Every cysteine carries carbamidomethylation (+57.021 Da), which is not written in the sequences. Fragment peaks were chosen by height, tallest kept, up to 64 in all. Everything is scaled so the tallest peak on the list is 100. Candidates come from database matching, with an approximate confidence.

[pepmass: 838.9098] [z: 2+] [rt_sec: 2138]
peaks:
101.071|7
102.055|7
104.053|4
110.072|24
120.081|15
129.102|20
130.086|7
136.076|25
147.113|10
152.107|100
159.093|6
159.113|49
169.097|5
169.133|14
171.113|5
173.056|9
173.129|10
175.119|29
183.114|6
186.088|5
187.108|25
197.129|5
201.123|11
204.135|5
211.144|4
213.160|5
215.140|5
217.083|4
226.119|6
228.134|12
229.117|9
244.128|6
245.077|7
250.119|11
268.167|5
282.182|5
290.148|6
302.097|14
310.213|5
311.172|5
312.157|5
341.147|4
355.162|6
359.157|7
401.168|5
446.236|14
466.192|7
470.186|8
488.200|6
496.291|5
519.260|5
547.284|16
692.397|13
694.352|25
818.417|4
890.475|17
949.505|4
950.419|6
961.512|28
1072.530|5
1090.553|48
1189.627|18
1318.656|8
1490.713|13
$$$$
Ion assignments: [(102.055, "immonium E"), (120.081, "immonium F"), (159.113, "a_2"), (169.097, "b_2-H2O"), (173.056, "int(GD)"), (175.119, "y_1"), (187.108, "b_2"), (201.123, "int(EV-CO)"), (217.083, "int(DE-CO)"), (226.119, "b_3-H2O"), (229.117, "int(EV)"), (244.128, "b_3"), (245.077, "int(DE)"), (268.167, "int(AK[Crotonyl])"), (290.148, "y_2"), (302.097, "int(GDE)"), (341.147, "b_4-H2O"), (359.157, "b_4"), (401.168, "int(VGDE)"), (446.236, "y_4"), (470.186, "b_5-H2O"), (488.200, "b_5"), (547.284, "y_5"), (694.352, "y_6"), (890.475, "y_7"), (961.512, "y_8"), (1090.553, "y_9"), (1189.627, "y_10"), (1318.656, "y_11"), (1490.713, "y_13")]
Candidates, best first:
  SVGDEVEAK[Crotonyl]FTGVDR (prob. 0.90)
Modifications: crotonylation on K9; Theoretical neutral mass: 1675.8053 Da; Precursor error: -0.2 ppm; Measured neutral mass: 1675.805 Da; Termini: one end was not made by the enzyme; Residues the ladder does not order: S1-V2, G12-V13

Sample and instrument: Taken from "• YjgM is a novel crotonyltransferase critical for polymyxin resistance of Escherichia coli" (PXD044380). Sample source (organism): Escherichia coli. Experimental condition: material: whole-cell protein; genotype: wild type; extract: crotonyl-lysine peptide enrichment. The protease used was trypsin. The mass spectrometer used was Q Exactive, with HCD as the fragmentation method.